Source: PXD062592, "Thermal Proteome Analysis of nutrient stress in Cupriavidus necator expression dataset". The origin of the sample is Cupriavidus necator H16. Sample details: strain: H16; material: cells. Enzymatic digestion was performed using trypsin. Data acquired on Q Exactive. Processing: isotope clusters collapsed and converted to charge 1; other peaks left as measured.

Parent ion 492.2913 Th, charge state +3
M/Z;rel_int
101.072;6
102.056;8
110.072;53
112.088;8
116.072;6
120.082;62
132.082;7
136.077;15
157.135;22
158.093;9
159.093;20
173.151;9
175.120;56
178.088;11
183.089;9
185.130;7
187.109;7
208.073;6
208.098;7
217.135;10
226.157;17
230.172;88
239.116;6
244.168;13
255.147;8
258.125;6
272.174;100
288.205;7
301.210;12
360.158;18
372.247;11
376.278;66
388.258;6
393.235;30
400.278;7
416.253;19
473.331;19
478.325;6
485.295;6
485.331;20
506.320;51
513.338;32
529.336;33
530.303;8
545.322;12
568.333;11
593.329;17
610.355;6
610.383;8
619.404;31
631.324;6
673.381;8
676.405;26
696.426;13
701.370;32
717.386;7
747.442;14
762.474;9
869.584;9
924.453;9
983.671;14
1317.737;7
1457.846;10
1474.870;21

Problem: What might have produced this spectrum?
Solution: (tmt)-WLFATNHK(tmt)
ID confidence: 99%
Could also be: none found

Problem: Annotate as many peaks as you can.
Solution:
immonium H: 110.07
immonium F: 120.08
immonium W: 159.09
cleaved tag: 230.17
y(1): 376.28
a(1): 388.26
b(1): 416.25
y(2): 513.34
b(2): 529.34
y(3)-17: 610.36
b(3): 676.41
b(4): 747.44
prec: 1474.87